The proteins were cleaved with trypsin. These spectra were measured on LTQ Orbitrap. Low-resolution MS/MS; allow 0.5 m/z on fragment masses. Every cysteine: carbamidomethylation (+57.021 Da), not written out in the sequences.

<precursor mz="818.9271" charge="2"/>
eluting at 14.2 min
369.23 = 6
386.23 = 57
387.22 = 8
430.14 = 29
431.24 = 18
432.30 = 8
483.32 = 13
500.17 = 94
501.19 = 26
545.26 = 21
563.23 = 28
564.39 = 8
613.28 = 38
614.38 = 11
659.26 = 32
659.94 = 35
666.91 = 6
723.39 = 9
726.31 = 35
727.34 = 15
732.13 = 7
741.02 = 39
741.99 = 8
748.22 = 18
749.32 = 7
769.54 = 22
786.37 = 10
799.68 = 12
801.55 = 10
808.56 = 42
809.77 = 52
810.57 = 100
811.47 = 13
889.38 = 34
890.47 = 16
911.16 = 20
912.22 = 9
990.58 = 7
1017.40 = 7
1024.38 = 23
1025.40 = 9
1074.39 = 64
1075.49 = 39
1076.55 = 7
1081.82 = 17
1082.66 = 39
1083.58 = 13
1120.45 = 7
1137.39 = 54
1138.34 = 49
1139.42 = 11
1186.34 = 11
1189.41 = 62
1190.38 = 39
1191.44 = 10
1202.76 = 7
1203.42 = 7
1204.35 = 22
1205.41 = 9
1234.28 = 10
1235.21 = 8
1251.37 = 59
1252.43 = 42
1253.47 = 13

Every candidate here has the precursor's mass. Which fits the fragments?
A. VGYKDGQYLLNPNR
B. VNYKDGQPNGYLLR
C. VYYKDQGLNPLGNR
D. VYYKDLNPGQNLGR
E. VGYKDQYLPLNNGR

Candidate A, VGYKDGQYLLNPNR. Matched fragment ions of the b and y series: 18 for A, 4 for B, 4 for C, 4 for D and 7 for E.

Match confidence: very strong
Annotated peaks: 369.23 y3-NH3, 386.23 y3, 387.22 y3 13C, 430.14 b4-H2O, 500.17 y4, 501.19 y4 13C, 545.26 b5-H2O, 563.23 b5, 564.39 b5 13C, 613.28 y5, 614.38 y5 13C, 659.26 y11²⁺, 726.31 y6, 727.34 y6 13C, 741.02 y12²⁺, 748.22 b7, 749.32 b7 13C, 769.54 y13²⁺, 809.77 p-H2O²⁺, 889.38 y7, 890.47 y7 13C, 911.16 b8, 912.22 b8 13C, 1017.40 y8, 1024.38 b9, 1025.40 b9 13C, 1074.39 y9, 1075.49 y9 13C, 1120.45 b10-NH3, 1137.39 b10, 1189.41 y10, 1190.38 y10 13C, 1251.37 b11, 1252.43 b11 13C